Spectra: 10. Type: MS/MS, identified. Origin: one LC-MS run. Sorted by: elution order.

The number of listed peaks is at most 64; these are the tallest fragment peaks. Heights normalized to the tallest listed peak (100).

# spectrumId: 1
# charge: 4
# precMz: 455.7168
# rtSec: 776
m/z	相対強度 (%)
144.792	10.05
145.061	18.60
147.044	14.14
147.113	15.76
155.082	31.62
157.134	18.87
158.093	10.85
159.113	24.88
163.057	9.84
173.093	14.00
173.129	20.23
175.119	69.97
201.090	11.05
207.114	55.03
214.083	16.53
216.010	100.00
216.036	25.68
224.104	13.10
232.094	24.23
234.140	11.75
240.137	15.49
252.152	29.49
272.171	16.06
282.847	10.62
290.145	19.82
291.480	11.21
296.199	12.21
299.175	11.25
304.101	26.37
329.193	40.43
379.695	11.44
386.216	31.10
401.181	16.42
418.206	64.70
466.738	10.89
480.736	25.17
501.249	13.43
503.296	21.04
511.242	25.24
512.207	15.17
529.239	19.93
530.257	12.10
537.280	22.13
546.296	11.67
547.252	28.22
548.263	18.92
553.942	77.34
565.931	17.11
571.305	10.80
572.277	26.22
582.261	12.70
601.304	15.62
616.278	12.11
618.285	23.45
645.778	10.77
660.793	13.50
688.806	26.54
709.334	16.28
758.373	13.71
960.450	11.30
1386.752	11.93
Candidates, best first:
1. VSGSLSGNSANHHADNPR: highly likely
Bonds covered: 8 of 17
Ion assignments: 175.119 = y1; 386.216 = y3; 547.252 = b12-H2O++; 688.806 = y13++; 572.277 = y5; 159.113 = a2; 232.094 = SGS internal; 214.083 = SGS-H2O internal; 709.334 = y6; 272.171 = y2; 501.249 = y4; 616.278 = b13-NH3++; 960.450 = y8; 158.093 = y1-NH3

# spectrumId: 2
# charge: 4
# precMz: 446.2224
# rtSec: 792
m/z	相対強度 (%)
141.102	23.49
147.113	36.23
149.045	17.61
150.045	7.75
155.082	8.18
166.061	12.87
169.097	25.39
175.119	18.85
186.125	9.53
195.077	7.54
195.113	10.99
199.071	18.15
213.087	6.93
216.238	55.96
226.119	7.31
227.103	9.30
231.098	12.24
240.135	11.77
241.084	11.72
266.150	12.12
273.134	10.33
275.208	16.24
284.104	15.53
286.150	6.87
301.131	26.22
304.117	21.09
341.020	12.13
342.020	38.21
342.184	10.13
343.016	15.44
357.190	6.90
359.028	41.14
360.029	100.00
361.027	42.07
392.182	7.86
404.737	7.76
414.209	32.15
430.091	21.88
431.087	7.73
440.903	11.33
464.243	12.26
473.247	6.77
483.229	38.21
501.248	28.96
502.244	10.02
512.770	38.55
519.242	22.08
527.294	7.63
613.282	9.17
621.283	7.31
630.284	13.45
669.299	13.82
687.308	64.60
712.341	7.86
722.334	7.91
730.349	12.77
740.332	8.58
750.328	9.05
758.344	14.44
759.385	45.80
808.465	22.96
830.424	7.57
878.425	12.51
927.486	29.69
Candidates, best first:
1. REAGSEGAPPAPEEEKK: almost certain
Bonds covered: 12 of 16
Ion assignments: 687.308 = b7; 759.385 = y6; 512.770 = y9++; 483.229 = b5-H2O; 147.113 = y1; 414.209 = b4; 927.486 = y8; 501.248 = b5; 275.208 = y2; 758.344 = b8; 669.299 = b7-H2O; 630.284 = b6; 730.349 = a8; 464.243 = y8++; 266.150 = APP internal; 342.184 = y9+++; 613.282 = PEEEK internal; 740.332 = b8-H2O; 830.424 = y7; 226.119 = GAP internal; 357.190 = b3; 286.150 = b2; 473.247 = a5

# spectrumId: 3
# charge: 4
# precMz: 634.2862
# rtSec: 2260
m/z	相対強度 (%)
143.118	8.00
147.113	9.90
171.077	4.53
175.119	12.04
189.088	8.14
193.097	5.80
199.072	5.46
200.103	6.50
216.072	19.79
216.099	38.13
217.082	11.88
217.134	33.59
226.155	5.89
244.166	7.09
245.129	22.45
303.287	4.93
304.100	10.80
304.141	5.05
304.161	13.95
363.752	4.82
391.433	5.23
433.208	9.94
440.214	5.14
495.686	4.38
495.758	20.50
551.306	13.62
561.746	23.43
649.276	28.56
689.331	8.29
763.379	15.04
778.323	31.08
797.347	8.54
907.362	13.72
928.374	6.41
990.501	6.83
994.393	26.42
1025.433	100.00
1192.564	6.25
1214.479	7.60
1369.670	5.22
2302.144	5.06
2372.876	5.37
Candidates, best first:
1. RHGLSPDLNMAQGYSEESEEER: almost certain
Bonds covered: 12 of 21
Ion assignments: 778.323 = y6; 649.276 = y5; 994.393 = y8; 495.758 = b9++; 763.379 = b7; 304.161 = y2; 907.362 = y7; 551.306 = b5; 175.119 = y1; 433.208 = y3; 689.331 = b13++; 1214.479 = y10; 990.501 = b9; 440.214 = PDLN internal

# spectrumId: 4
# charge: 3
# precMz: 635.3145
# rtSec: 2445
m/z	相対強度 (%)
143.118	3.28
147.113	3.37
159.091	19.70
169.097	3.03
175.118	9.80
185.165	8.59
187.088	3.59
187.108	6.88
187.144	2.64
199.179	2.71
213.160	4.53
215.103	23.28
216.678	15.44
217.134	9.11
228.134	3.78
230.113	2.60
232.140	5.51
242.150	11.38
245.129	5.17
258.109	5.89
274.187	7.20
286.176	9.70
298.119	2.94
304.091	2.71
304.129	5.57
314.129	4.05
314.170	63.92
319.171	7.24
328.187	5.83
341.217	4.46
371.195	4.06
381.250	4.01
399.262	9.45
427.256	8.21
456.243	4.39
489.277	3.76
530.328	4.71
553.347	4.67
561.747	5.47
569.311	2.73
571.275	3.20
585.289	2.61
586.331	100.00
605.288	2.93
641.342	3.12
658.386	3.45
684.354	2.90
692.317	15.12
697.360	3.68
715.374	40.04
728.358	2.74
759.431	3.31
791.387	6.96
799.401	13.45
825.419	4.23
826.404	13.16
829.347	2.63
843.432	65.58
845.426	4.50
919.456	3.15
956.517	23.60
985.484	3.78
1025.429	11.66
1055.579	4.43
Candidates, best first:
1. RGALQDSAWQVSSEDVR: highly likely
Bonds covered: 9 of 16
Ion assignments: 159.091 = immonium W; 692.317 = y6; 799.401 = b8; 175.118 = y1; 274.187 = y2; 791.387 = y7; 985.484 = b9; 919.456 = y8; 641.342 = b6; 605.288 = y5; 728.358 = b7
Probable co-eluting peptide: VDVIQEPGLSGR [z=2] - 215.103 = b2; 232.140 = y2; 314.170 = b3; 319.171 = y3; 427.256 = b4; 489.277 = y5; 586.331 = y6; 684.354 = b6; 715.374 = y7; 843.432 = y8; 956.517 = y9; 1055.579 = y10

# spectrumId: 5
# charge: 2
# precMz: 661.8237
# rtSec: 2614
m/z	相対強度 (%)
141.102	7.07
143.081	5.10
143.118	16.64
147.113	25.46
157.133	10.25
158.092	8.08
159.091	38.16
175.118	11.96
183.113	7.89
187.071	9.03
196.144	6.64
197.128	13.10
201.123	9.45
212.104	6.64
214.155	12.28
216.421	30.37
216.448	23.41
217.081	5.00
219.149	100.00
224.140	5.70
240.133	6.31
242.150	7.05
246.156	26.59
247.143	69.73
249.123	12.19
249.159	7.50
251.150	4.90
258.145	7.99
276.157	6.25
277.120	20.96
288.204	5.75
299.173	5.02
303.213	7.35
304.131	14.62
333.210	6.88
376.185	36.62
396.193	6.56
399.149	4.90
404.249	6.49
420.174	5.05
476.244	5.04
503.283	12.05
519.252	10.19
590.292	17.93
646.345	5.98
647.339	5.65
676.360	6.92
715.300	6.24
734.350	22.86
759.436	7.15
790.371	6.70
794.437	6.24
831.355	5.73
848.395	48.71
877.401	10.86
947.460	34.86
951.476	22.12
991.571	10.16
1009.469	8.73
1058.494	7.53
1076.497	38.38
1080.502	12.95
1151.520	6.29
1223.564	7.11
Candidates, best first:
1. VFEVNAC(cam)NLEK: almost certain
Bonds covered: 8 of 10
Ion assignments: 219.149 = a2; 247.143 = b2; 848.395 = y7; 1076.497 = y9; 376.185 = b3; 947.460 = y8; 147.113 = y1; 734.350 = y6; 277.120 = FE internal; 249.123 = FE-CO internal; 503.283 = y4; 258.145 = y2-H2O; 1058.494 = y9-H2O; 1223.564 = y10; 276.157 = y2; 831.355 = y7-NH3
Probable co-eluting peptide: APAIRPGGTLGLSEAAASDAR [z=3] - 175.118 = y1; 240.133 = b3; 246.156 = y2; 519.252 = y5; 590.292 = y6; 790.371 = y8; 877.401 = y9; 991.571 = b11

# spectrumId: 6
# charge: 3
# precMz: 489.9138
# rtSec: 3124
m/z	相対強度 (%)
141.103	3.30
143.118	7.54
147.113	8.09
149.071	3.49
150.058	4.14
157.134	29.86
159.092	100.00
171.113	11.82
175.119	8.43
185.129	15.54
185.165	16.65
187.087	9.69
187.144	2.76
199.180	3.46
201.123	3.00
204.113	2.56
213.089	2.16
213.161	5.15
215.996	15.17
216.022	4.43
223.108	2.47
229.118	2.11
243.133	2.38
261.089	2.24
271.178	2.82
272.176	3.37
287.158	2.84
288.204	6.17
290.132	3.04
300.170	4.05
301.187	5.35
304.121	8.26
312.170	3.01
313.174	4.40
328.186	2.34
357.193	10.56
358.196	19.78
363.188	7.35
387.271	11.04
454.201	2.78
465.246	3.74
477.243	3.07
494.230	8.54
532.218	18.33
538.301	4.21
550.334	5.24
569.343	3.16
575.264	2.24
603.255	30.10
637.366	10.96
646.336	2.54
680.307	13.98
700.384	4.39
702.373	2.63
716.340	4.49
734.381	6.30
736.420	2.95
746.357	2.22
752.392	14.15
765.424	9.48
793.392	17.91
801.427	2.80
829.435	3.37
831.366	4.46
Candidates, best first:
1. RMEDALDSYVIR: almost certain
Bonds covered: 8 of 11
Ion assignments: 603.255 = b5; 532.218 = b4; 752.392 = y6; 387.271 = y3; 637.366 = y5; 175.119 = y1; 734.381 = y6-H2O; 288.204 = y2; 550.334 = y4; 716.340 = b6; 831.366 = b7; 271.178 = y2-NH3; 575.264 = a5

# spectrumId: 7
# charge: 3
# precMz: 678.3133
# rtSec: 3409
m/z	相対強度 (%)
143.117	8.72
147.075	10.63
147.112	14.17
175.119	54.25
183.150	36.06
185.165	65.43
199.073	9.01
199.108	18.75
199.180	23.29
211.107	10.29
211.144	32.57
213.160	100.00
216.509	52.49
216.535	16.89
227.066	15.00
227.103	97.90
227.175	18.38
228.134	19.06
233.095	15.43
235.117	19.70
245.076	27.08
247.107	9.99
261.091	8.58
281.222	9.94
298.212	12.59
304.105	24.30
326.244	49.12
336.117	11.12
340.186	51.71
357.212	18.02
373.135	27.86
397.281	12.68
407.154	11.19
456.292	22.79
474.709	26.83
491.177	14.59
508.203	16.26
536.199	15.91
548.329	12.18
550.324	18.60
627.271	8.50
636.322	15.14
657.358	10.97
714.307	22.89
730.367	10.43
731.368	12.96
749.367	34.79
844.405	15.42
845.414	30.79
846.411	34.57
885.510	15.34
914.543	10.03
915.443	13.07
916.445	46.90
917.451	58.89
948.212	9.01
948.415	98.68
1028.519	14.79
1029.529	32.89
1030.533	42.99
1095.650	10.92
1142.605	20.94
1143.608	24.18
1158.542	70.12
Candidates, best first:
1. GAEDYPELPIPHSYSSDR: highly likely
Bonds covered: 8 of 17
Ion assignments: 948.415 = y8; 1158.542 = y10; 175.119 = y1; 340.186 = PEL internal; 749.367 = y13++; 373.135 = b4; 474.709 = y8++; 714.307 = y6; 550.324 = PELPI internal; 508.203 = a5; 536.199 = b5; 636.322 = y11++; 627.271 = y5
Probable co-eluting peptide: LVILANNC(cam)PALR [z=2] - 213.160 = b2; 326.244 = b3; 456.292 = y4; 730.367 = y6; 844.405 = y7; 915.443 = y8

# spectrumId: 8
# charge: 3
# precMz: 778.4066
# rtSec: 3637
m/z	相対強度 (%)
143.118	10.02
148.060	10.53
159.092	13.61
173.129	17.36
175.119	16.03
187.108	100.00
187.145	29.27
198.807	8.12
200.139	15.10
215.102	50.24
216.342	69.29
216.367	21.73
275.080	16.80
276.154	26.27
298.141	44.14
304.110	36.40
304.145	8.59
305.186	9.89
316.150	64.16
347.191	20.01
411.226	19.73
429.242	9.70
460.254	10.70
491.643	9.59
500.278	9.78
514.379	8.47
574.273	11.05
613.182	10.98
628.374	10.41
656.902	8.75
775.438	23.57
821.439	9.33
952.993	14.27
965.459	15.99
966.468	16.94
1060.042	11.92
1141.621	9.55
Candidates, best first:
1. DVTIADC(cam)GKIEVEKPFAIAKE: highly likely
Bonds covered: 8 of 20
Ion assignments: 187.108 = a2; 316.150 = b3; 215.102 = b2; 298.141 = b3-H2O; 276.154 = y2; 775.438 = y7; 347.191 = y3; 411.226 = b4-H2O; 200.139 = AK internal; 952.993 = y17++; 1060.042 = y19++; 148.060 = y1; 500.278 = b5; 429.242 = b4

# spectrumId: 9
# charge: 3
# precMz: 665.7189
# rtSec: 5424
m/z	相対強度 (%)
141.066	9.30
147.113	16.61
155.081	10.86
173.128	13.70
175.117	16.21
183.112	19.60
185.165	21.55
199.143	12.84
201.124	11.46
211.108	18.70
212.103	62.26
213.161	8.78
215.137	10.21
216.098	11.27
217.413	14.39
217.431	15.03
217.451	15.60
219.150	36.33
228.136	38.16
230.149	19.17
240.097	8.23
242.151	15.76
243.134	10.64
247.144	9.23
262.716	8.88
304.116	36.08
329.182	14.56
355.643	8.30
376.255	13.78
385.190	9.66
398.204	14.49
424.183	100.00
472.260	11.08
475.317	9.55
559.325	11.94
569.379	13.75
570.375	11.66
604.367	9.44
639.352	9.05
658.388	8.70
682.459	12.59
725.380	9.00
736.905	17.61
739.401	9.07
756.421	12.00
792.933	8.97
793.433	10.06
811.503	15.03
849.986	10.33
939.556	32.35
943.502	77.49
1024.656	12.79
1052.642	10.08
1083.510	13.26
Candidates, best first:
1. RVLTVLEQIPGMVVVADR: highly likely
Bonds covered: 8 of 17
Ion assignments: 943.502 = y9; 939.556 = b8; 175.117 = y1; 811.503 = b7; 569.379 = b5; 1024.656 = a9; 682.459 = b6; 559.325 = y5; 472.260 = y9++; 1052.642 = b9; 385.190 = PGMV internal; 658.388 = y6

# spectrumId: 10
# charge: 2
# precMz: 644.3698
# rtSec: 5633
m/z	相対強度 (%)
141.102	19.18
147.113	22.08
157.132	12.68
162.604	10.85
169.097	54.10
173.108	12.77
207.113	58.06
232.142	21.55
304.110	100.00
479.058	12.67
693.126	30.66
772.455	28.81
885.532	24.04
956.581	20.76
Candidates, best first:
1. SFPALAELVAAAK: highly likely
Bonds covered: 4 of 12
Ion assignments: 207.113 = a2; 772.455 = y8; 885.532 = y9; 147.113 = y1; 956.581 = y10

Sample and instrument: Material from Bos taurus was analysed. Conditions of this sample: material: anterior pituitary; time: 21 weeks of age. The proteins had been digested by trypsin. Tandem mass spectra were obtained on Q Exactive HF by means of HCD fragmentation.